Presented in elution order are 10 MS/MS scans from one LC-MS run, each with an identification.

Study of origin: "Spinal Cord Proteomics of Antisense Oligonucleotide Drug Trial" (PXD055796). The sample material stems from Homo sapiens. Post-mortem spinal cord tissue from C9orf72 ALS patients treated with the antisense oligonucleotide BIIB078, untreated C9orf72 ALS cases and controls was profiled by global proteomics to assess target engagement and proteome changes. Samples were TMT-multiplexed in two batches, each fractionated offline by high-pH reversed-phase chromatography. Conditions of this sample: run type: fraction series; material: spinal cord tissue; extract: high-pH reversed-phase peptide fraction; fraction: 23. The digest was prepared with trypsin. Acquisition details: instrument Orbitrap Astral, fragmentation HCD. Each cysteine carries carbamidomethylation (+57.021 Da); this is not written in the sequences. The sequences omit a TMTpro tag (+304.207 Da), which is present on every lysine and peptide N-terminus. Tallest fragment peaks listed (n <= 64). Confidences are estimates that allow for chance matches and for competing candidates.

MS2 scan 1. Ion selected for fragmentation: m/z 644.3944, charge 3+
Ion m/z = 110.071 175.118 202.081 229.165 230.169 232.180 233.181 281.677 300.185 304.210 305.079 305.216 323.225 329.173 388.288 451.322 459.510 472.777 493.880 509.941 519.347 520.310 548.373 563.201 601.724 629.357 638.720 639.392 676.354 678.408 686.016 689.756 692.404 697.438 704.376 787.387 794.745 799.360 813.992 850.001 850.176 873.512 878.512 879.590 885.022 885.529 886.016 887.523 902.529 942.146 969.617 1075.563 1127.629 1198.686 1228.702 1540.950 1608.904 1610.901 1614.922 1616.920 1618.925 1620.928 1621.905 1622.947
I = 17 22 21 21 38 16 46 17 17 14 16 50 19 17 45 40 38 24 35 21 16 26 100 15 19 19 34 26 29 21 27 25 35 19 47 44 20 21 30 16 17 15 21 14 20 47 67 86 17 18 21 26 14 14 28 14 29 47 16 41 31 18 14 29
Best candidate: SQSSLSGKPK
Assignment confidence: probable
Next best: none
Share of listed intensity explained: 20%
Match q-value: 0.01
Source protein: Bridge-like lipid transfer protein family member 3B (BLTP3B, A0JNW5)
Residues whose order the peaks leave open: S1-Q2, S3-S6, G7-K8
Peak annotations: 305.216 [tag ion] | 451.322 [y1] | 519.347 [y4 2+] | 520.310 [b2] | 548.373 [y2] | 638.720 [precursor-NH3 3+] | 676.354 [b4-H2O] | 692.404 [b8 2+] | 697.438 [y8-H2O 2+]

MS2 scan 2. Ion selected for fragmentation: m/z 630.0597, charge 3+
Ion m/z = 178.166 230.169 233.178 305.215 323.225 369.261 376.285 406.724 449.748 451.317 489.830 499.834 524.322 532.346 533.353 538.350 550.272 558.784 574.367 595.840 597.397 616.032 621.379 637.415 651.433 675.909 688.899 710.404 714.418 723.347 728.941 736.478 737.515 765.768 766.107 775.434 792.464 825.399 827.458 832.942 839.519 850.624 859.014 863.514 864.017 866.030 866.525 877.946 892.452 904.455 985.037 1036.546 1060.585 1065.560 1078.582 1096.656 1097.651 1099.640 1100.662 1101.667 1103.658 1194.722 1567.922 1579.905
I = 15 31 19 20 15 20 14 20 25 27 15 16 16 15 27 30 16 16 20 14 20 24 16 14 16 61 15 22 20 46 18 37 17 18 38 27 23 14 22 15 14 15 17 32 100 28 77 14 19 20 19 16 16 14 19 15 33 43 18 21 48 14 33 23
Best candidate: KIQSLGDSK
Assignment confidence: probable
Next best: none
Share of listed intensity explained: 16%
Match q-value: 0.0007
Source protein: Alanine--tRNA ligase, cytoplasmic (AARS1, P49588)
Residues whose order the peaks leave open: I2-Q3, G6-D7
Peak annotations: 305.215 [tag ion] | 369.261 [b1 2+] | 451.317 [y1] | 489.830 [b3 2+] | 533.353 [b4 2+] | 538.350 [y2] | 675.909 [b7 2+] | 710.404 [y4] | 737.515 [b1]

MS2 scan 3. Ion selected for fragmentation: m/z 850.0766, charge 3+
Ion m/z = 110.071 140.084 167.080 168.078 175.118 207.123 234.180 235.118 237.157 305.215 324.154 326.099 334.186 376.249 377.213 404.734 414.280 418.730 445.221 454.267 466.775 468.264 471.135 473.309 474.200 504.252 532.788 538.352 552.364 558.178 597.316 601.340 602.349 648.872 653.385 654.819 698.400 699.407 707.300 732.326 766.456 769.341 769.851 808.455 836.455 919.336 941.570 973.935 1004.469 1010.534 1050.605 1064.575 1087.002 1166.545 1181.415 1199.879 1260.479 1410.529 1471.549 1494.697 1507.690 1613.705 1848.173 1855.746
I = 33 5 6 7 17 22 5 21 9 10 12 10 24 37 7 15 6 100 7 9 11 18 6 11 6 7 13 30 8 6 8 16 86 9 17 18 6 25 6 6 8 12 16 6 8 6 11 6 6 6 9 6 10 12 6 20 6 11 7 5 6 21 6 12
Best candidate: APEPHVEEDDDDELDSK
Assignment confidence: secure
Next best: none
Share of listed intensity explained: 64%
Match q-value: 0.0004
Source protein: Rho GDP-dissociation inhibitor 2 (ARHGDIB, P52566)
Residues whose order the peaks leave open: D12-E13, S16-K17
Peak annotations: 110.071 [imm H] | 207.123 [int PH-CO] | 235.118 [int PH] | 305.215 [tag ion] | 324.154 [int PEP] | 334.186 [int PHV] | 376.249 [b1] | 418.730 [b5 2+] | 468.264 [b6 2+] | 473.309 [b2] | 532.788 [b7 2+] | 538.352 [y2] | 597.316 [b8 2+] | 602.349 [b3] | 653.385 [y3] | 654.819 [b9 2+] | 699.407 [b4] | 707.300 [int PHVEED] | 766.456 [y4] | 769.851 [b11 2+] | 836.455 [b5] | 973.935 [y14 2+] | 1010.534 [y6] | 1064.575 [b7] | 1087.002 [y16 2+] | 1613.705 [y11]

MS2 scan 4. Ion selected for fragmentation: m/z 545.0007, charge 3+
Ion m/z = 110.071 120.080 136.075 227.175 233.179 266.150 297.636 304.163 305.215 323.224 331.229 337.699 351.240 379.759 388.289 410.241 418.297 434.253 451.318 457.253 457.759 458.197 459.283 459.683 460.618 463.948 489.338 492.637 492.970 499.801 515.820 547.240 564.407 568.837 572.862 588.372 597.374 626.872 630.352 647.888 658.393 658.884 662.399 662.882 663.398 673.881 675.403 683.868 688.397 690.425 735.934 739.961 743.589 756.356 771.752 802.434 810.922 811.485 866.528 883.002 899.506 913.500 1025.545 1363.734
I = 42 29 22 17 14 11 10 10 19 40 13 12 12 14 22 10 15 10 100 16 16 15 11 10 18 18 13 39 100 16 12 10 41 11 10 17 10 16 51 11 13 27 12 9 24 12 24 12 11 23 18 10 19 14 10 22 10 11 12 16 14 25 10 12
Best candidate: LASQGNPPLK
Assignment confidence: secure
Next best: none
Share of listed intensity explained: 17%
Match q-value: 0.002
Source protein: Peroxisomal bifunctional enzyme (EHHADH, Q08426)
Residues whose order the peaks leave open: S3-N6
Peak annotations: 305.215 [tag ion] | 331.229 [y3 2+] | 379.759 [y4 2+] | 418.297 [b1] | 451.318 [y1] | 489.338 [b2] | 564.407 [y2]

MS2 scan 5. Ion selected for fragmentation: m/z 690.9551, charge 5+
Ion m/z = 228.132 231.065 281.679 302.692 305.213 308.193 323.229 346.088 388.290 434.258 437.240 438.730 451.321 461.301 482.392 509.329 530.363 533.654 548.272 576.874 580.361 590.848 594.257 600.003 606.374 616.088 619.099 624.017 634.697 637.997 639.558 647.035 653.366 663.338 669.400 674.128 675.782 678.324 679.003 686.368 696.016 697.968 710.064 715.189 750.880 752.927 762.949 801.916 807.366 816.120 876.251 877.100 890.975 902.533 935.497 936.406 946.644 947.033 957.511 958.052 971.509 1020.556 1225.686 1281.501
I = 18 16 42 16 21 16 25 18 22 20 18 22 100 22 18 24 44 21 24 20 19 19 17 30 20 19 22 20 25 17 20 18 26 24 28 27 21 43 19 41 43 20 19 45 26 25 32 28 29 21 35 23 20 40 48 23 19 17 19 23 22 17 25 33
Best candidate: EDEEEDDDVVAPKPPIEPEEEK
Assignment confidence: probable
Next best: none
Share of listed intensity explained: 28%
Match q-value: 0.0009
Source protein: Cytoplasmic dynein 1 intermediate chain 2 (DYNC1I2, Q13409)
Residues whose order the peaks leave open: D2-E3, V9-K13, P14-E17, P18-E20
Peak annotations: 281.679 [y2-H2O 2+] | 305.213 [tag ion] | 308.193 [int PPI] | 346.088 [int DDD] | 434.258 [b1] | 437.240 [int PPIE] | 451.321 [y1] | 580.361 [y2] | 678.324 [b3] | 686.368 [y9 2+] | 807.366 [b4] | 935.497 [y5] | 936.406 [b5] | 1281.501 [b8]

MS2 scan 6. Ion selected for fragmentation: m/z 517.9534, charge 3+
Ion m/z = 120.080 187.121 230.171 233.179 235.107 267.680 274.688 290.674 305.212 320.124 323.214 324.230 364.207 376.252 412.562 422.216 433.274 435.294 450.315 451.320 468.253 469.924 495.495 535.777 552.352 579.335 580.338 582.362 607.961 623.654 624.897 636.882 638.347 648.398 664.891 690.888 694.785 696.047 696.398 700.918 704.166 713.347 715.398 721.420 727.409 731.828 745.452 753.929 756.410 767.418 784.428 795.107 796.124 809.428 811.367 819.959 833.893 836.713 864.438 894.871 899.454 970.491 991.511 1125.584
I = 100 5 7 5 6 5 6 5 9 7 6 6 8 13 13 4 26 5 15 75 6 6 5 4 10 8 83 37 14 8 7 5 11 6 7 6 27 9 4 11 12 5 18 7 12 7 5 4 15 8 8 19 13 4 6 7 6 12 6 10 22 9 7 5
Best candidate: AGFFGDAMK
Assignment confidence: secure
Next best: none
Share of listed intensity explained: 50%
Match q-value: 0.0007
Source protein: Basement membrane-specific heparan sulfate proteoglycan core protein (HSPG2, P98160)
Residues whose order the peaks leave open: none
Peak annotations: 120.080 [imm F] | 305.212 [tag ion] | 320.124 [int FGD] | 376.252 [b1] | 433.274 [b2] | 451.320 [y1] | 552.352 [a3] | 580.338 [b3] | 582.362 [y2] | 727.409 [b4] | 784.428 [b5] | 899.454 [b6] | 970.491 [b7]

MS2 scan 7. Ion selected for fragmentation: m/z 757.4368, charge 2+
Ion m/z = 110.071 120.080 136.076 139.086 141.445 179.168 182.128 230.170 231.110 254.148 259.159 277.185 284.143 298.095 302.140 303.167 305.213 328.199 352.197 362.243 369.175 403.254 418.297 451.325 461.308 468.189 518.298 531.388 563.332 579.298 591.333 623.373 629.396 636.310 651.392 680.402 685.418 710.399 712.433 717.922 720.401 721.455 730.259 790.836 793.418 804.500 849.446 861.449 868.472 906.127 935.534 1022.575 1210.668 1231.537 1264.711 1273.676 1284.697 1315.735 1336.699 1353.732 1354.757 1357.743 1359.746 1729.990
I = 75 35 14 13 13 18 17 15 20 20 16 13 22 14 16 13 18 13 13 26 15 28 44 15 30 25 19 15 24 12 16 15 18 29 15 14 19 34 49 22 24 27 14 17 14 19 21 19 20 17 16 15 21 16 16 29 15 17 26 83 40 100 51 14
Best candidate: GVIFTEAFVAR
Assignment confidence: probable
Next best: none
Share of listed intensity explained: 15%
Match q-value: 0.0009
Source protein: E3 UFM1-protein ligase 1 (UFL1, O94874)
Residues whose order the peaks leave open: I3-F4, T5-E6, F8-R11
Peak annotations: 120.080 [imm F] | 305.213 [tag ion] | 328.199 [y3-NH3] | 362.243 [b1] | 461.308 [b2] | 563.332 [y5] | 721.455 [b4] | 793.418 [y7] | 804.500 [b5-H2O] | 1022.575 [b7]

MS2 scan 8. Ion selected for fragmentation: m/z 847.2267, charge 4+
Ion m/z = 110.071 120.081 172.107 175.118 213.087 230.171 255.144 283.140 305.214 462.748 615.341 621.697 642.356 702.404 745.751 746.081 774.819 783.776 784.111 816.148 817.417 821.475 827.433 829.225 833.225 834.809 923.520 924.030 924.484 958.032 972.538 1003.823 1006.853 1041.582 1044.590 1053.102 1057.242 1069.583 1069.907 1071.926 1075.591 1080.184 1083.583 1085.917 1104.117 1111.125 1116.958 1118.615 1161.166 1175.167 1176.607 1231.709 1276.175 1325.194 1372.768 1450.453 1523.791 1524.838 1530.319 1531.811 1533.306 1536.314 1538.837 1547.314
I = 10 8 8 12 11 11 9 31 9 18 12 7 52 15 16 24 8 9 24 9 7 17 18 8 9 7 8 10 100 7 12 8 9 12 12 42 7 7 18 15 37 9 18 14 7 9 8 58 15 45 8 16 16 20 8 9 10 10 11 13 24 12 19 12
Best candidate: KVQQELSRPGMLEMLLPGQPEAVAR
Assignment confidence: probable
Next best: none
Share of listed intensity explained: 53%
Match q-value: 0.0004
Source protein: Glutathione synthetase (GSS, P48637)
Residues whose order the peaks leave open: V2-M11, L12-E13, G18-Q19, P20-A24
Peak annotations: 175.118 [y1] | 283.140 [int PGQ] | 305.214 [tag ion] | 462.748 [y9 2+] | 621.697 [b11 3+] | 642.356 [y6] | 702.404 [b13 3+] | 746.081 [b14 3+] | 783.776 [b15 3+] | 784.111 [b15 3+ iso1] | 821.475 [b16 3+] | 827.433 [y8] | 923.520 [b11-NH3 2+] | 924.030 [b11-NH3 2+ iso1] | 924.484 [y9] | 1044.590 [b13-NH3 2+] | 1053.102 [b13 2+] | 1118.615 [b14 2+] | 1175.167 [b15 2+] | 1231.709 [b16 2+] | 1325.194 [y24 2+] | 1372.768 [b19 2+]

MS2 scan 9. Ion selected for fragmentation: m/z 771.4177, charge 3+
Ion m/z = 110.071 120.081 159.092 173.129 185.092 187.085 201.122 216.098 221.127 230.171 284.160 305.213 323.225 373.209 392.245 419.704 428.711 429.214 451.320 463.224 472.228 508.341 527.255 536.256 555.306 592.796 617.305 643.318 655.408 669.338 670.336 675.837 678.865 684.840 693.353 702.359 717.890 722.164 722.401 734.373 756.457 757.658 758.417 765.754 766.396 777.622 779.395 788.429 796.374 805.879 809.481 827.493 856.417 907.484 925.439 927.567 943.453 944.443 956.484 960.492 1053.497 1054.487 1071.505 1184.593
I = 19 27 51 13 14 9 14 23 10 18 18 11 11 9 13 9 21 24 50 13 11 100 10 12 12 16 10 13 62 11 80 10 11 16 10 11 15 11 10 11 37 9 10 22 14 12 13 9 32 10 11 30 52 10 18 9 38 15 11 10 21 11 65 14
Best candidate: SYDWSQITTVATFGK
Assignment confidence: secure
Next best: none
Share of listed intensity explained: 59%
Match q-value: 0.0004
Source protein: Di-N-acetylchitobiase (CTBS, Q01459)
Residues whose order the peaks leave open: T8-V10
Peak annotations: 120.081 [imm F] | 159.092 [imm W] | 173.129 [int TV-CO] | 201.122 [int TV] | 216.098 [int SQ] | 305.213 [tag ion] | 373.209 [int TTVA] | 392.245 [b1] | 451.320 [y1] | 508.341 [y2] | 555.306 [b2] | 655.408 [y3] | 670.336 [b3] | 756.457 [y4] | 809.481 [y5-H2O] | 827.493 [y5] | 856.417 [b4] | 925.439 [b5-H2O] | 943.453 [b5] | 1053.497 [b6-H2O] | 1054.487 [b6-NH3] | 1071.505 [b6] | 1184.593 [b7]

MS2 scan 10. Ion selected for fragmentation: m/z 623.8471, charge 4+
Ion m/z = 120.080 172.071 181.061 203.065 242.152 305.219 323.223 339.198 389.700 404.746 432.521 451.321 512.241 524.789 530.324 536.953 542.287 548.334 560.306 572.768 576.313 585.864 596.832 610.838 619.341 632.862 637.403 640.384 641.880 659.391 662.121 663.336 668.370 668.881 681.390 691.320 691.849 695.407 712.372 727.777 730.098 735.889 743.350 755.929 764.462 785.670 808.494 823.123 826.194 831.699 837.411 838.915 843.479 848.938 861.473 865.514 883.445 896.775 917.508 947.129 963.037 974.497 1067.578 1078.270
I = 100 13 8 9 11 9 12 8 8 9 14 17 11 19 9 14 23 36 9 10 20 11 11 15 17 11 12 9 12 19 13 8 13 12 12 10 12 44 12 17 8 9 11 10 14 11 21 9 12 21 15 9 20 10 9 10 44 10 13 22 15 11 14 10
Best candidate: TQFSDVLDLYLGTHFK
Assignment confidence: probable
Next best: none
Share of listed intensity explained: 22%
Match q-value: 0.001
Source protein: Sacsin (SACS, Q9NZJ4)
Residues whose order the peaks leave open: T1-F3, S4-D5, L7-D8, L9-F15
Peak annotations: 120.080 [imm F] | 451.321 [y1] | 619.341 [precursor-H2O 4+] | 641.880 [y8 2+] | 681.390 [b3] | 755.929 [y10 2+] | 883.445 [b5]